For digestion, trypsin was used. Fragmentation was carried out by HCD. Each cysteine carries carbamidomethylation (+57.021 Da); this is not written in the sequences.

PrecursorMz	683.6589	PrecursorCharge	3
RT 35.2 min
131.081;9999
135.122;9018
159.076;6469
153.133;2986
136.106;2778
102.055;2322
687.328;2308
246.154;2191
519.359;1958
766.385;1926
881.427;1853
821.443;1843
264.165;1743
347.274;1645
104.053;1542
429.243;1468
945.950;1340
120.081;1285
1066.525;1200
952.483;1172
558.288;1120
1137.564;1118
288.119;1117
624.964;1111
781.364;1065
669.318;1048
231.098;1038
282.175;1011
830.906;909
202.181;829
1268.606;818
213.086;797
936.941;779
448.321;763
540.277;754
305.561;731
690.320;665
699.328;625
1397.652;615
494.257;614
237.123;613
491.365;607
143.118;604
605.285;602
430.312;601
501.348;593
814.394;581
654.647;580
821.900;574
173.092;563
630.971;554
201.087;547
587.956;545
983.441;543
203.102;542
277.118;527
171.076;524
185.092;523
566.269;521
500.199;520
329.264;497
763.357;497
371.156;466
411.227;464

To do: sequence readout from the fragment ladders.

Converting the precursor at m/z 683.6589 (3+) to neutral mass gives 2047.955 Da.

The y series is read from the C-terminus and starts from water plus a proton (19.018):
y1 153.133: +134.115 = K(+6.02)
y2 282.175: +129.042 = E
y3 429.243: +147.068 = F
y4 558.288: +129.045 = E
y5 687.328: +129.040 = E
y6 821.443: +134.115 = K(+6.02)
y7 952.483: +131.040 = M
y8 1066.525: +114.042 = N
y9 1137.564: +71.039 = A
y10 1268.606: +131.042 = M
y11 1397.652: +129.046 = E
Last y ion to MH+: 651.31 = an unresolved gap

With a proton (1.007) as the starting point, the b ladder from the N-terminus reads:
b2 159.076: +158.069 = a gap that fits A + S, or G + T (order open)
b3 288.119: +129.043 = E
b ion 781.364: +493.245 = an unresolved gap
b ion 983.441: +202.077 = a gap that fits A + M, or D + S, or T + T (order open)

b 288.119 plus y 1397.652 differs from the neutral mass plus two protons by 364.20 = an unresolved gap

The steps fix <gap 158.069>E<gap 364.20>EMANMK(+6)EEFEK(+6), where a mass stands for residues that they leave open.

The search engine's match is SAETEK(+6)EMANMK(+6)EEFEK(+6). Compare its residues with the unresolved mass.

158.069 Da is SA, whose residues add up to 158.069.
364.20 Da is TEK(+6), whose residues add up to 364.205.
The whole peptide comes to 2047.958 Da, against 2047.955 measured.

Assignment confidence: very high
Labelled peaks: Imm-E (102.055); Imm-M (104.053); Imm-F (120.081); a2 (131.081); y1-H2O (135.122); y1-NH3 (136.106); y1 (153.133); b2 (159.076); int(AE-CO) (173.092); int(AE) (201.087); int(ET-CO) (203.102); int(ET-H2O) (213.086); int(ET) (231.098); y2-H2O (264.165); int(EF) (277.118); y2 (282.175); b3 (288.119); b4-H2O (371.156); y6^2+ (411.227); y3 (429.243); int(ETEK(+6)) (494.257); b5-H2O (500.199); y4-H2O (540.277); y4 (558.288); y14^3+ (587.956); y15^3+ (630.971); y16^3+ (654.647); y5-H2O (669.318); y5 (687.328); y11-H2O^2+ (690.320); y11^2+ (699.328); b7-H2O (763.357); y12^2+ (766.385); b7 (781.364); y6 (821.443); y13-H2O^2+ (821.900); y13^2+ (830.906); y14^2+ (881.427); y15-H2O^2+ (936.941); y15^2+ (945.950); y7 (952.483); b9 (983.441); y8 (1066.525); y9 (1137.564); y10 (1268.606); y11 (1397.652)